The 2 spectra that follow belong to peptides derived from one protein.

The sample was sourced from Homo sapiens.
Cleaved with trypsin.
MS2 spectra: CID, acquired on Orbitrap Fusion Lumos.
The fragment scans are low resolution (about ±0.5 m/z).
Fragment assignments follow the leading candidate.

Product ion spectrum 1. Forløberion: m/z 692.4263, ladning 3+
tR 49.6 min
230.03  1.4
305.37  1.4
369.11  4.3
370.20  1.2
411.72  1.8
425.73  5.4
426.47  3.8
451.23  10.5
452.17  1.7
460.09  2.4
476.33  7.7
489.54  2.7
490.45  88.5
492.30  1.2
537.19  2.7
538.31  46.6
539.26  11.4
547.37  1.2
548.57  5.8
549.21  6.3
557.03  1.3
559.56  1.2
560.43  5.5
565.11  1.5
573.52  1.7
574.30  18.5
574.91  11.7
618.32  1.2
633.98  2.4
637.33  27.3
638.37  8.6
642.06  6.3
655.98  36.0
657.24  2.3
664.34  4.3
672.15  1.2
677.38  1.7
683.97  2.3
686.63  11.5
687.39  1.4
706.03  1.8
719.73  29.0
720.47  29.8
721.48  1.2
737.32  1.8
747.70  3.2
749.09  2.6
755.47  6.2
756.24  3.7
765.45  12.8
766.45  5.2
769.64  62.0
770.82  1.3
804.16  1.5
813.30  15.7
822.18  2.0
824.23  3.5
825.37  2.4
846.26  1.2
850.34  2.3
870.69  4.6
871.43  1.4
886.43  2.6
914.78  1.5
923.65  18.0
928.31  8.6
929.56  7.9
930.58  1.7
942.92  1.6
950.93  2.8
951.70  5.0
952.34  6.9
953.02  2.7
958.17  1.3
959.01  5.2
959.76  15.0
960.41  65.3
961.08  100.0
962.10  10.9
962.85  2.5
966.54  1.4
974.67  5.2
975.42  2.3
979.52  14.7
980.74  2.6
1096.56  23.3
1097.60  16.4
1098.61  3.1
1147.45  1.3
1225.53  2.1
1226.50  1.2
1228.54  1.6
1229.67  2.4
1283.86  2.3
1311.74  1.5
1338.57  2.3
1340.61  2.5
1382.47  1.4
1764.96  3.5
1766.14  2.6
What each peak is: 451.23 y1, 538.31 y2, 637.33 y3, 765.45 y4, 928.31 y5, 1096.56 y7, 549.21 y7(2+), 1225.53 y8, 1338.57 y9, 369.11 b1(2+), 425.73 b2(2+), 979.52 b3, 490.45 b3(2+), 574.30 b5(2+), 655.98 b6(2+), 719.73 b7(2+), 769.64 b8(2+), 813.30 b9(2+), 951.70 a3, 686.63 precursor-H2O(3+), 452.17 y1 isotope, 539.26 y2 isotope, 638.37 y3 isotope, 766.45 y4 isotope, 1097.60 y7 isotope, 1226.50 y8 isotope
Match: [TMTpro]-K[TMTpro]LEPAYQVSK[TMTpro] (prob. 99%)

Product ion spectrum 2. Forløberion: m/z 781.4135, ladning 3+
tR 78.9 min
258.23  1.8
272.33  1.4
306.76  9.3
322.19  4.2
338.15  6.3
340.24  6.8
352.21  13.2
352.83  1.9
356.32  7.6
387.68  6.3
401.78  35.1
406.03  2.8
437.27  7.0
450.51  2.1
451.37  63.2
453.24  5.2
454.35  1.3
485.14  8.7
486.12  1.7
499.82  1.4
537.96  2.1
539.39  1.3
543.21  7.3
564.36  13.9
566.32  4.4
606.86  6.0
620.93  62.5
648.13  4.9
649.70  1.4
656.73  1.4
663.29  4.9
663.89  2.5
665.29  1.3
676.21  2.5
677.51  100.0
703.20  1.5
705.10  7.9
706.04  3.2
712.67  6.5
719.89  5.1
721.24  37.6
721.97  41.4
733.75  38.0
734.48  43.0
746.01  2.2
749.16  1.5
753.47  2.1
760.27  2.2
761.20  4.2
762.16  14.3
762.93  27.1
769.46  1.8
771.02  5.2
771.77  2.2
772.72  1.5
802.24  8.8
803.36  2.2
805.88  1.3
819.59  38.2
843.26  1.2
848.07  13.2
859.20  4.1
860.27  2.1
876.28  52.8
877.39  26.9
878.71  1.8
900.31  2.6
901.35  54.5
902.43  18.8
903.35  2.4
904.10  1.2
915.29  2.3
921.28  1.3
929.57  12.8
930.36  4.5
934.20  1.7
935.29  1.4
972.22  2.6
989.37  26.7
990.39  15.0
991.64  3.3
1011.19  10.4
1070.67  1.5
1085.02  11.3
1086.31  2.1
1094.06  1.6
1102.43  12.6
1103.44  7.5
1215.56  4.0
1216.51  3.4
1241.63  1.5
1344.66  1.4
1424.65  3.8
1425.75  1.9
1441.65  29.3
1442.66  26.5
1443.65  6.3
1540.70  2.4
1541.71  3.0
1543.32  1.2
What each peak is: 322.19 y2, 485.14 y3, 648.13 y4, 705.10 y5, 876.28 y7, 989.37 y8, 1102.43 y9, 1215.56 y10, 1441.65 y12, 721.24 y12(2+), 1540.70 y13, 771.02 y13(2+), 900.31 y15(2+), 406.03 b1, 543.21 b2, 703.20 b3, 352.21 b3(2+), 401.78 b4(2+), 901.35 b5, 451.37 b5(2+), 564.36 b7(2+), 620.93 b8(2+), 677.51 b9(2+), 733.75 b10(2+), 819.59 b12(2+), 848.07 b13(2+), 929.57 b14(2+), 1011.19 b15(2+), 1085.02 b16(2+), 663.89 y11-H2O(2+), 1424.65 y12-NH3, 753.47 b11-H2O(2+), 802.24 b4 or y6-NH3, 486.12 y3 isotope, 706.04 y5 isotope, 877.39 y7 isotope, 902.43 b5 isotope, 990.39 y8 isotope, 1103.44 y9 isotope, 1216.51 y10 isotope, 1425.75 y12-NH3 isotope, 1442.66 y12 isotope
Match: [TMTpro]-THC[Carbamidomethyl]VVPELIIGNGYYFR (prob. 99%)

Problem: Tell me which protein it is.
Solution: Myosin-binding protein C, cardiac-type (MYBPC3, Q14896).

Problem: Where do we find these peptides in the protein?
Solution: KLEPAYQVSK (368-377), THCVVPELIIGNGYYFR (1122-1138).

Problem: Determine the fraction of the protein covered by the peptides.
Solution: The protein has 1274 residues and they cover 27 of them (2%).